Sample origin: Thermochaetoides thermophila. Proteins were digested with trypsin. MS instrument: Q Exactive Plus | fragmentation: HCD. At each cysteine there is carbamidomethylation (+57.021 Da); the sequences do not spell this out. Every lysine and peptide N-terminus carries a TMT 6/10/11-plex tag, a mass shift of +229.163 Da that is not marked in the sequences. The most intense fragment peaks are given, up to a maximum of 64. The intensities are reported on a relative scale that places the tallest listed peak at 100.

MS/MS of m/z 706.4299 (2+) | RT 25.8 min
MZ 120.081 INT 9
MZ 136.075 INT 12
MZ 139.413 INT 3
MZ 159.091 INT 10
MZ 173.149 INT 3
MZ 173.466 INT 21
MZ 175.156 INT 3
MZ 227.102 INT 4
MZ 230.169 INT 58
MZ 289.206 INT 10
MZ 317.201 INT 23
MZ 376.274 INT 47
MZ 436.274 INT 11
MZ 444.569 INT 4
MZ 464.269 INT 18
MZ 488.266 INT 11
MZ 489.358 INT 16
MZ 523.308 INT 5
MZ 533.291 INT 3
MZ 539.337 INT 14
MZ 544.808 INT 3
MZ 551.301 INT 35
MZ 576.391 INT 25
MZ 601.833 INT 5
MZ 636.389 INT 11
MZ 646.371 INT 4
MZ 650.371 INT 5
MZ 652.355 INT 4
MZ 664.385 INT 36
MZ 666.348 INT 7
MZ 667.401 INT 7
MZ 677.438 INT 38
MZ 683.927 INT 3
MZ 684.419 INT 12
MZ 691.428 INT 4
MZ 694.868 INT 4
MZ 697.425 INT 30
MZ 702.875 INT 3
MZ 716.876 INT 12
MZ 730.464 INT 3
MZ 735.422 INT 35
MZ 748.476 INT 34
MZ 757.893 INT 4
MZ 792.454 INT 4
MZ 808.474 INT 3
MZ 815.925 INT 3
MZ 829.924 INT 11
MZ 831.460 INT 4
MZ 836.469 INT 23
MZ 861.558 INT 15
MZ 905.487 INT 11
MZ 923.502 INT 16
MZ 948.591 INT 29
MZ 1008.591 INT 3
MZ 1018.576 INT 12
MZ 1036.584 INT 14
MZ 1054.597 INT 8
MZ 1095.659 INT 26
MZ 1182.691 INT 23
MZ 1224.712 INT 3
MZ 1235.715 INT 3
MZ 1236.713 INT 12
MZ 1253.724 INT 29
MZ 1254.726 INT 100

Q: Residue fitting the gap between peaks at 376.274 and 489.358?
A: A difference of 113.084 is observed; it matches leucine or isoleucine (L/I), residue mass 113.084.

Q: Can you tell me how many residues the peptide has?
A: It contains 9 residues.

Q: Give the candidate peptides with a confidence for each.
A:
  SFSLATSLK, 0.99

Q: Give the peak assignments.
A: 230.17 = tag ion, 376.27 = y1, 677.44 = y4, 664.39 = b4, 551.30 = b3, 735.42 = b5, 748.48 = y5, 697.43 = p-H2O++, 948.59 = y7, 1095.66 = y8, 576.39 = y3, 317.20 = b1, 836.47 = b6, 464.27 = b2, 489.36 = y2, 923.50 = b7, 861.56 = y6, 1036.58 = b8, 1018.58 = b8-H2O, 636.39 = a4, 905.49 = b7-H2O, 436.27 = a2, 289.21 = a1, 120.08 = immonium F, 523.31 = a3, 646.37 = b4-H2O, 730.46 = y5-H2O, 533.29 = b3-H2O, 1008.59 = a8, 808.47 = a6

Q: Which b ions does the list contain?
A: b1, b2, b3, b4, b5, b6, b7 and b8.